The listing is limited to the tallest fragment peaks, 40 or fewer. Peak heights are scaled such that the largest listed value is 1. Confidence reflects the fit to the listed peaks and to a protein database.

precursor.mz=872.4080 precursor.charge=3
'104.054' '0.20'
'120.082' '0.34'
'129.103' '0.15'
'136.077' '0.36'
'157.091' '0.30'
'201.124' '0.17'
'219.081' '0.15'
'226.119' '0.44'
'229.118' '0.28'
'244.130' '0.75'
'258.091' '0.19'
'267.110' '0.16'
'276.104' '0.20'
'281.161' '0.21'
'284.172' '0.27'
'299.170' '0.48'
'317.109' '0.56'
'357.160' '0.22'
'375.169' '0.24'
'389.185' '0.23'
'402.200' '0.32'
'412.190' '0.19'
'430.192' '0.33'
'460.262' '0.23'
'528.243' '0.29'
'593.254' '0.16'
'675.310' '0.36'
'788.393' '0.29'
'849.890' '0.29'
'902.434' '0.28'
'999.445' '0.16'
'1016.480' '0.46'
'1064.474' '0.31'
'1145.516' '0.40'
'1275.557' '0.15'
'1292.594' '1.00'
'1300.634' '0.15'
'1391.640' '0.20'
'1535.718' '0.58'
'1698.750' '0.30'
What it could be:
1. VGSMISGGDIYGSVFENNLFDEHK (99%)
Theoretical neutral mass: 2614.2010 Da
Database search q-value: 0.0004
Measured neutral mass: 2614.202 Da
Labelled peaks: 104.054 immonium M; 120.082 immonium F; 129.103 a2; 136.077 immonium Y; 201.124 IS internal; 219.081 SM internal; 226.119 b3-H2O; 229.118 DI internal; 244.130 b3; 267.110 EH internal; 284.172 y2; 317.109 SGGD internal; 357.160 b4-H2O; 375.169 b4; 389.185 GSMI internal; 528.243 y4; 675.310 y5; 788.393 y6; 849.890 y14^2+; 902.434 y7; 999.445 y8-NH3; 1016.480 y8; 1064.474 y19^2+; 1145.516 y9; 1275.557 y10-NH3; 1292.594 y10; 1391.640 y11; 1535.718 y13; 1698.750 y14

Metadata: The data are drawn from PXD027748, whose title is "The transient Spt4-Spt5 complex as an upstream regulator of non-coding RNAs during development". Organism of origin: Paramecium tetraurelia. The study examines the role of the Spt4-Spt5 elongation complex in germline non-coding transcription during meiosis in Paramecium tetraurelia. Cells expressing 3xFLAG-tagged Spt4mB or Spt5m, and control cells, were harvested at the start of the sexual cycle, and anti-FLAG pull-downs were analysed by mass spectrometry to identify interacting proteins. Experimental condition: material: whole-cell extract; time: beginning of sexual cycle (meiosis); medium: WGP medium, then starved; extract: anti-FLAG immunoprecipitate. The proteins had been digested by trypsin. Measurements were performed with Q Exactive as the instrument.